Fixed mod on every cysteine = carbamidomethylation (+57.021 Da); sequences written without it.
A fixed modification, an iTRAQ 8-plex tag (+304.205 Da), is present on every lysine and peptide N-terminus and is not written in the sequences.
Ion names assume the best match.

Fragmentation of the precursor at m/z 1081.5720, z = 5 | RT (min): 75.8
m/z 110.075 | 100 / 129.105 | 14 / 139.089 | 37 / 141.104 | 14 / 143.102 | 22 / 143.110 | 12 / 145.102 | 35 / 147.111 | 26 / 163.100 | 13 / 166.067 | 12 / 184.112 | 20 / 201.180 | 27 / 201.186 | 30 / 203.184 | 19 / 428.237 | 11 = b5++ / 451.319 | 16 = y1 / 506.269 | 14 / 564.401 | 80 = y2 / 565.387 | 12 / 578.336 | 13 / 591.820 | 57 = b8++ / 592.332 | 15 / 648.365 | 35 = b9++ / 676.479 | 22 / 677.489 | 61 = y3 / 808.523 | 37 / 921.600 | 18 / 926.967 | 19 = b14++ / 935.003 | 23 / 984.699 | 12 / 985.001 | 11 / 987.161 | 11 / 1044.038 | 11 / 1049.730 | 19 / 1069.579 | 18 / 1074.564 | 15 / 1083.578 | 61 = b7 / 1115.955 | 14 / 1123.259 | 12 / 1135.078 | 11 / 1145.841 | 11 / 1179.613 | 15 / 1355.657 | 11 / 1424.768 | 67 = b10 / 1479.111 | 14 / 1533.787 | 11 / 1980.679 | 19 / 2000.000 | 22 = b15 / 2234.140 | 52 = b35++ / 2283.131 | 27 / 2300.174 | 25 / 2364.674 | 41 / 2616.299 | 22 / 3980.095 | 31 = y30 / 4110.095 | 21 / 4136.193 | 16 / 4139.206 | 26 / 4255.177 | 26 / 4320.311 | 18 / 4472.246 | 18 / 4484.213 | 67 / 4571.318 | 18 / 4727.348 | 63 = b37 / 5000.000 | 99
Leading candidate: LGEHNIDVLEGNEQFINAAKIITHPNFNGNTLDNDIM[+15.9949]LIK
Confidence: toss-up
Competing matches: LGEHNIDVLEGNEQFINAAKIITH[+15.9949]PNFNGNTLDNDIMLIK [long shot]; LGEHNIDVLEGNEQFINAAKIITHP[+15.9949]NFNGNTLDNDIMLIK [long shot]
Same sequence; the site is what is uncertain.
Protein match: Trypsin (P00761)
Organism: Sus scrofa
Observed mass: 5402.824 Da

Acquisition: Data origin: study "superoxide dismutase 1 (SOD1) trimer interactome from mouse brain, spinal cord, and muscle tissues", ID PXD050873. Sample origin: Mus musculus. Experimental condition: genotype: wild type; material: skeletal muscle; extract: bead-bound proteins from SOD1 pull-down. Digested with trypsin. The mass spectrometer was 5800 TOF/TOF.